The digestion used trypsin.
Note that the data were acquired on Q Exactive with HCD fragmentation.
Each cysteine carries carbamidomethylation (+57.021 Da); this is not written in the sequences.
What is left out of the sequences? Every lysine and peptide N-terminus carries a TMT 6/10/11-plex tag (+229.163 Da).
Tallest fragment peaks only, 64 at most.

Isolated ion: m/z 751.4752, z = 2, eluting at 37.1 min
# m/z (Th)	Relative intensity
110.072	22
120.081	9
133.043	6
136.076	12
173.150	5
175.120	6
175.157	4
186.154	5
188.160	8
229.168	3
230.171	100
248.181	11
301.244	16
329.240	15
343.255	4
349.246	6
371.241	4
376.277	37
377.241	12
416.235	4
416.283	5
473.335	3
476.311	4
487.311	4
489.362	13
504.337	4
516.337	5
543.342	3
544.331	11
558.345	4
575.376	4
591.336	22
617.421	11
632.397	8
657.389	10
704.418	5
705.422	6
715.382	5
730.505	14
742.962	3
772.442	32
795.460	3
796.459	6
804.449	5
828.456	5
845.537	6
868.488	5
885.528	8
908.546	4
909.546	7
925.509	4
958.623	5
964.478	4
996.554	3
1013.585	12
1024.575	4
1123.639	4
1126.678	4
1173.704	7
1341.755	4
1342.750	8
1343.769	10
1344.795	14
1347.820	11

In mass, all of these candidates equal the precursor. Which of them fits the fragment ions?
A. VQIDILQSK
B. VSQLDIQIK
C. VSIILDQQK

Option B.

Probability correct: 99%
Annotation:
cleaved tag 230.171
a1 301.244
b1 329.240
y1 376.277
y2 489.362
a3 516.337
b3 544.331
y3 617.421
y4 730.505
prec-NH3 2+ 742.962
b5 772.442
y5 845.537
b6 885.528
y6 958.623
b7-NH3 996.554
b7 1013.585
b8 1126.678
y8 1173.704
Further peaks fit a co-eluting peptide: FVDLYGAQK/2 at m/z 749.94, with b2 476.311, y2 504.337, y3 575.376, b3 591.336, y4 632.397, b4 704.418, y5 795.460, y6 908.546